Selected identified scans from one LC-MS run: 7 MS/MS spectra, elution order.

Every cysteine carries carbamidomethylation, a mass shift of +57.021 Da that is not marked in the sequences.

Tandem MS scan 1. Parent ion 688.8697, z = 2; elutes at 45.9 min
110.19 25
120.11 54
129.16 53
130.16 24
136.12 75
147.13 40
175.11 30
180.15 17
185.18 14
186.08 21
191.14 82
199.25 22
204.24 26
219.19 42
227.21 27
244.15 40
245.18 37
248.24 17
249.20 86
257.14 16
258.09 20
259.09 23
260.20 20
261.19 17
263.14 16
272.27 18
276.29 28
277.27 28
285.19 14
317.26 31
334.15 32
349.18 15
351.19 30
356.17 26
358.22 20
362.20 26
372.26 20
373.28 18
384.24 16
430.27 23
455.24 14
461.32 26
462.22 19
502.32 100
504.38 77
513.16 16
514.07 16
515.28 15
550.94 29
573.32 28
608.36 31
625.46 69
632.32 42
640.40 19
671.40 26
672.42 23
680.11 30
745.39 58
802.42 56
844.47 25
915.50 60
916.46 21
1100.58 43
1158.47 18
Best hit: IYGQAVHFVNTK
Probability: 99%
Other possibilities: none in contention
Fragment ions:
| m/z | ion |
|---|---|
| 110.19 | Imm-H |
| 120.11 | Imm-F |
| 129.16 | y1-H2O |
| 136.12 | Imm-Y |
| 147.13 | y1 |
| 248.24 | y2 |
| 249.20 | a2 |
| 259.09 | b2-H2O |
| 334.15 | b3 |
| 362.20 | y3 |
| 461.32 | y4 |
| 462.22 | b4 |
| 550.94 | y10++ |
| 608.36 | y5 |
| 632.32 | b6 |
| 680.11 | precursor-H2O++ |
| 745.39 | y6 |
| 844.47 | y7 |
| 915.50 | y8 |
| 1100.58 | y10 |

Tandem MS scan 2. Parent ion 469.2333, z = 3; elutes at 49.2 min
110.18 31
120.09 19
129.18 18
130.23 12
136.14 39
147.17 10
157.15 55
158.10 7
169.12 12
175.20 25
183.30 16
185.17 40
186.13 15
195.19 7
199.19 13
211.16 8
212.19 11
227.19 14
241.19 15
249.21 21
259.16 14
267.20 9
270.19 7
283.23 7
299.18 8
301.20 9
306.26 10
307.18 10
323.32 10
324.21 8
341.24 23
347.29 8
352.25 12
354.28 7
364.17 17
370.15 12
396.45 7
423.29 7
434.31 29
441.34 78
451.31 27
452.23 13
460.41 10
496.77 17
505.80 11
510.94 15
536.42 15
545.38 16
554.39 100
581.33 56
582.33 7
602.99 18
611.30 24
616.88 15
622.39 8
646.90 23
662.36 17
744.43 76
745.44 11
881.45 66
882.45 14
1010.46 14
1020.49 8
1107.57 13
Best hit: IANPEHYFSATR
Probability: 99%
Other possibilities: none in contention
Fragment ions:
| m/z | ion |
|---|---|
| 110.18 | Imm-H |
| 120.09 | Imm-F |
| 136.14 | Imm-Y |
| 157.15 | a2 or y1-H2O |
| 175.20 | y1 |
| 185.17 | b2 |
| 259.16 | y2-NH3 |
| 299.18 | b3 |
| 347.29 | y3 |
| 370.15 | y9+++ |
| 396.45 | b4 |
| 434.31 | y4 |
| 441.34 | y7++ |
| 496.77 | y8-H2O++ |
| 505.80 | y8++ |
| 545.38 | y9-H2O++ |
| 554.39 | y9++ |
| 581.33 | y5 |
| 582.33 | y5 isotope |
| 611.30 | y10++ |
| 646.90 | y11++ |
| 662.36 | b6 |
| 744.43 | y6 |
| 745.44 | y6 isotope |
| 881.45 | y7 |
| 882.45 | y7 isotope |
| 1010.46 | y8 |
| 1107.57 | y9 |

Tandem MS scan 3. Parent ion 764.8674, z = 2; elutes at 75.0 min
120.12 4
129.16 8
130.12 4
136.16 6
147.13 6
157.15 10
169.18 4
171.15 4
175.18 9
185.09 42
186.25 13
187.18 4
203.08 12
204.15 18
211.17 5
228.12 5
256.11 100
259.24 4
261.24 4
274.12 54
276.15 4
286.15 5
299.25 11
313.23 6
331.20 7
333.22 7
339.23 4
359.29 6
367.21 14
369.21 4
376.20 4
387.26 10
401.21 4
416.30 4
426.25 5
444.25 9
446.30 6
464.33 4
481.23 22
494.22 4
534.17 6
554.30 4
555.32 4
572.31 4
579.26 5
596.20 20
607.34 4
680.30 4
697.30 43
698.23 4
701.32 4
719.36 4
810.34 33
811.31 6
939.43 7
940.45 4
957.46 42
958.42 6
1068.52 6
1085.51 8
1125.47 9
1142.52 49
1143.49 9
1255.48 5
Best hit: DSALGQFLTDNYGK
Probability: 99%
Other possibilities: none in contention
Fragment ions:
| m/z | ion |
|---|---|
| 120.12 | Imm-F |
| 129.16 | y1-H2O |
| 136.16 | Imm-Y |
| 147.13 | y1 |
| 175.18 | a2 |
| 185.09 | b2-H2O |
| 203.08 | b2 |
| 204.15 | y2 |
| 256.11 | b3-H2O |
| 274.12 | b3 |
| 359.29 | a4 |
| 367.21 | y3 |
| 369.21 | b4-H2O |
| 387.26 | b4 |
| 416.30 | a5 |
| 426.25 | b5-H2O |
| 444.25 | b5 |
| 481.23 | y4 |
| 554.30 | b6-H2O |
| 555.32 | b6-NH3 |
| 572.31 | b6 |
| 579.26 | y5-NH3 |
| 596.20 | y5 |
| 680.30 | y6-NH3 |
| 697.30 | y6 |
| 698.23 | y6 isotope |
| 701.32 | b7-H2O |
| 719.36 | b7 |
| 810.34 | y7 |
| 811.31 | y7 isotope |
| 939.43 | y8-H2O |
| 957.46 | y8 |
| 958.42 | y8 isotope |
| 1068.52 | y9-NH3 |
| 1085.51 | y9 |
| 1125.47 | y10-NH3 |
| 1142.52 | y10 |
| 1143.49 | y10 isotope |

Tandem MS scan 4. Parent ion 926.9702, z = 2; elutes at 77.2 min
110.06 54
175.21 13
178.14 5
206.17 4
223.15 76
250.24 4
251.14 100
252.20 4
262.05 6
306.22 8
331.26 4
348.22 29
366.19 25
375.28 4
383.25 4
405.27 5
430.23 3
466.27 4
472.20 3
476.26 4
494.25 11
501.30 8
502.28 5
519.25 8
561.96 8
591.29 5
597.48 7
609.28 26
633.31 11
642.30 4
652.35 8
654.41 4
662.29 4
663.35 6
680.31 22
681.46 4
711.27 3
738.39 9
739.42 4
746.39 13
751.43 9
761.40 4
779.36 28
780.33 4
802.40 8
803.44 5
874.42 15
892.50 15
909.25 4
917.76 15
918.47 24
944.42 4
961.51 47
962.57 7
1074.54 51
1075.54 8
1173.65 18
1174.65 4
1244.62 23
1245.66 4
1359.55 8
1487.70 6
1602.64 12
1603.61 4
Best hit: HLDQDAVLSQLNNVMR
Probability: 99%
Other possibilities: none in contention
Fragment ions:
| m/z | ion |
|---|---|
| 175.21 | y1 |
| 223.15 | a2 |
| 251.14 | b2 |
| 306.22 | y2 |
| 348.22 | b3-H2O |
| 366.19 | b3 |
| 405.27 | y3 |
| 466.27 | a4 |
| 472.20 | y8-H2O++ |
| 476.26 | b4-H2O |
| 494.25 | b4 |
| 501.30 | y4-H2O |
| 519.25 | y4 |
| 591.29 | b5-H2O |
| 609.28 | b5 |
| 633.31 | y5 |
| 652.35 | a6 |
| 662.29 | b6-H2O |
| 663.35 | b6-NH3 |
| 680.31 | b6 |
| 681.46 | b6 isotope |
| 746.39 | y6 |
| 751.43 | a7 |
| 761.40 | b7-H2O |
| 779.36 | b7 |
| 780.33 | b7 isotope |
| 874.42 | y7 |
| 892.50 | b8 |
| 917.76 | precursor-H2O++ |
| 944.42 | y8-NH3 |
| 961.51 | y8 |
| 1074.54 | y9 |
| 1075.54 | y9 isotope |
| 1173.65 | y10 |
| 1174.65 | y10 isotope |
| 1244.62 | y11 |
| 1245.66 | y11 isotope |
| 1487.70 | y13 |
| 1602.64 | y14 |
| 1603.61 | y14 isotope |

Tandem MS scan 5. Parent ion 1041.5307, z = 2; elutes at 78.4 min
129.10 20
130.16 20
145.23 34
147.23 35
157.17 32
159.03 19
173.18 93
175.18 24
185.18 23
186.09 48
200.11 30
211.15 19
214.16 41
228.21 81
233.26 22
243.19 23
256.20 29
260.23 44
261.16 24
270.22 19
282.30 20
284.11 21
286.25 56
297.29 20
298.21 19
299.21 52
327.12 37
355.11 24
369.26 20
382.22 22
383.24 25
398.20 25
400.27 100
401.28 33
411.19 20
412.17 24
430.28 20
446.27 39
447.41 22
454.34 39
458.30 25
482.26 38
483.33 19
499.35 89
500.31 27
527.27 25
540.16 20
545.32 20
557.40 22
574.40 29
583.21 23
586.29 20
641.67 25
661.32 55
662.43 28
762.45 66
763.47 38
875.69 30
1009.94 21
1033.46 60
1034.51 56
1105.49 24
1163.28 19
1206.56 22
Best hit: TALNVSGSM(+15.99)TAGTLTSQWLK
Probability: 99%
Other possibilities: none in contention
Fragment ions:
| m/z | ion |
|---|---|
| 129.10 | y1-H2O |
| 145.23 | a2 |
| 147.23 | y1 |
| 159.03 | Imm-W |
| 173.18 | b2 |
| 243.19 | y2-NH3 |
| 260.23 | y2 |
| 286.25 | b3 |
| 382.22 | b4-H2O |
| 383.24 | b4-NH3 |
| 400.27 | b4 |
| 401.28 | b4 isotope |
| 446.27 | y3 |
| 482.26 | b5-NH3 |
| 499.35 | b5 |
| 500.31 | b5 isotope |
| 557.40 | y4-NH3 |
| 574.40 | y4 |
| 586.29 | b6 |
| 661.32 | y5 |
| 662.43 | y5 isotope |
| 762.45 | y6 |
| 763.47 | y6 isotope |
| 875.69 | y7 |

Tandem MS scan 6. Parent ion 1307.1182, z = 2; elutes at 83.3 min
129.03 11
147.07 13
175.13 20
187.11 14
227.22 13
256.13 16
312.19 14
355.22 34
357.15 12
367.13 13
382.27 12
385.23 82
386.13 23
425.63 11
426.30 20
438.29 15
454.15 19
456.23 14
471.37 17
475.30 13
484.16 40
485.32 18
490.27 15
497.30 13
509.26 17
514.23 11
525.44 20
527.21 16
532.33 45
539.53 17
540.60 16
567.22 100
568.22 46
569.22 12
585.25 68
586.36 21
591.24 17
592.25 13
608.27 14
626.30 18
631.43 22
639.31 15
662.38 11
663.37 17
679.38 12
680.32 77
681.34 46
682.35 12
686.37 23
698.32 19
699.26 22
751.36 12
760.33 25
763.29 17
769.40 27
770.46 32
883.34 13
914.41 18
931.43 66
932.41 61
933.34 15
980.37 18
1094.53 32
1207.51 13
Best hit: TAPEGAVANAYDM(+15.99)VINGYEVGGGSVR
Probability: 90%
Other possibilities: none in contention
Fragment ions:
| m/z | ion |
|---|---|
| 175.13 | y1 |
| 256.13 | y2-H2O |
| 438.29 | b5-H2O |
| 456.23 | b5 |
| 475.30 | y5 |
| 509.26 | b6-H2O |
| 527.21 | b6 |
| 532.33 | y6 |
| 608.27 | b7-H2O |
| 626.30 | b7 |
| 631.43 | y7 |
| 679.38 | b8-H2O |
| 760.33 | y8 |
| 980.37 | y10 |
| 1094.53 | y11 |
| 1207.51 | y12 |

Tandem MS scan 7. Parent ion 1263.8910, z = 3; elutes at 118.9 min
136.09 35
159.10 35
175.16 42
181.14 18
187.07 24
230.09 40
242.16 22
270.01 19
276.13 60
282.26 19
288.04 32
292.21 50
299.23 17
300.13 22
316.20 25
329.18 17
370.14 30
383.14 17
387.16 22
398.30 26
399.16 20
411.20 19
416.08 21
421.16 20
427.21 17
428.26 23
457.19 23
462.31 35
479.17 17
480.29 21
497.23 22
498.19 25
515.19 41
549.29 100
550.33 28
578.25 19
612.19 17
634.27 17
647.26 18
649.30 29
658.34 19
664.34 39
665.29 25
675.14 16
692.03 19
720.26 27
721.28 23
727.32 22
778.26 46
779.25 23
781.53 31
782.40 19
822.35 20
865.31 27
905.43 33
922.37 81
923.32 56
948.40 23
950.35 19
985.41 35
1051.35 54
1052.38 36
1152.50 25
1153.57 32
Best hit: GETQVNDQLTGYGQWEYQIQGNQTEGSNDSWTR
Probability: 90%
Other possibilities: none in contention
Fragment ions:
| m/z | ion |
|---|---|
| 136.09 | Imm-Y |
| 159.10 | Imm-W |
| 175.16 | y1 |
| 187.07 | b2 |
| 270.01 | b3-H2O |
| 276.13 | y2 |
| 288.04 | b3 |
| 416.08 | b4 |
| 462.31 | y3 |
| 497.23 | b5-H2O |
| 498.19 | b5-NH3 |
| 515.19 | b5 |
| 549.29 | y4 |
| 550.33 | y4 isotope |
| 612.19 | b6-NH3 |
| 647.26 | y5-NH3 |
| 664.34 | y5 |
| 727.32 | b7-NH3 |
| 778.26 | y6 |
| 779.25 | y6 isotope |
| 865.31 | y7 |
| 922.37 | y8 |
| 923.32 | y8 isotope |
| 985.41 | b9 or b17++ |
| 1051.35 | y9 |
| 1052.38 | y9 isotope |
| 1152.50 | y10 |

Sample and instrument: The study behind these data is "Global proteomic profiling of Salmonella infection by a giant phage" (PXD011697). Species sampled: Salmonella phage SPN3US. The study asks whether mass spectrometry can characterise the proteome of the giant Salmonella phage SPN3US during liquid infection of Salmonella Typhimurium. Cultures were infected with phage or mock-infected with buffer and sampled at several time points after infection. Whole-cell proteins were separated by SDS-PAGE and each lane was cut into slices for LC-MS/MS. Recorded for this sample: material: cells; medium: M9CA medium with glucose. The digest was prepared with trypsin. Spectrometer: Orbitrap Fusion Lumos. Fragment m/z values are accurate only to about 0.5.